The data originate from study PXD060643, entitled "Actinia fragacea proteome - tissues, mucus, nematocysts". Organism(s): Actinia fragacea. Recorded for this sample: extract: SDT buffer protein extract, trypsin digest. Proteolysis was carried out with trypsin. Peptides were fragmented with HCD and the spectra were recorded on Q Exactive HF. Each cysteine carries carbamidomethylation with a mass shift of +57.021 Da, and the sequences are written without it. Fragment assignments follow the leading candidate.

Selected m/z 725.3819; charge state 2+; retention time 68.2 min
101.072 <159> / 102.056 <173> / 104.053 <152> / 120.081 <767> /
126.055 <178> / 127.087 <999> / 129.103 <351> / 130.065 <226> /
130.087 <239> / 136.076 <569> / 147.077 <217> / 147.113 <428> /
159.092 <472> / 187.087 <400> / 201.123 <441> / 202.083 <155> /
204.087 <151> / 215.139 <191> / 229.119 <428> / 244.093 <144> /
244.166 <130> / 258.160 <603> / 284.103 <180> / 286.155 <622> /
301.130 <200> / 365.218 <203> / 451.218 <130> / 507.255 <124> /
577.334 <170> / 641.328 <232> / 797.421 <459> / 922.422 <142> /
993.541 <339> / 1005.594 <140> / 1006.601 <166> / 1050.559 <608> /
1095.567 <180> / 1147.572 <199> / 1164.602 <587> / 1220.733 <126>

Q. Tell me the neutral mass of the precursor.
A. (m/z − 1.00728) × 2 = 1448.749 Da.

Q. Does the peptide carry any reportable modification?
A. No modifications to list.

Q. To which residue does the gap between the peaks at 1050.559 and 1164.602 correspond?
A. The observed gap, 114.043, agrees with the residue mass of asparagine (N), 114.043.

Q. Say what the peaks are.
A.
| m/z | ion |
|---|---|
| 102.06 | E immonium |
| 120.08 | F immonium |
| 129.10 | y1-18 |
| 130.09 | y1-17 |
| 147.11 | y1 |
| 159.09 | W immonium |
| 201.12 | y2-17 |
| 258.16 | a2 |
| 286.16 | b2 |
| 301.13 | internal WN |
| 365.22 | y3 |
| 641.33 | y5 |
| 797.42 | y7 |
| 993.54 | y9 |
| 1050.56 | y10 |
| 1147.57 | y11-17 |
| 1164.60 | y11 |

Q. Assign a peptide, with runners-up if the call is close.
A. VWNGPVGVFEFAK
Match confidence: confident, 99%
Also possible: nothing close

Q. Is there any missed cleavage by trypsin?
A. None present.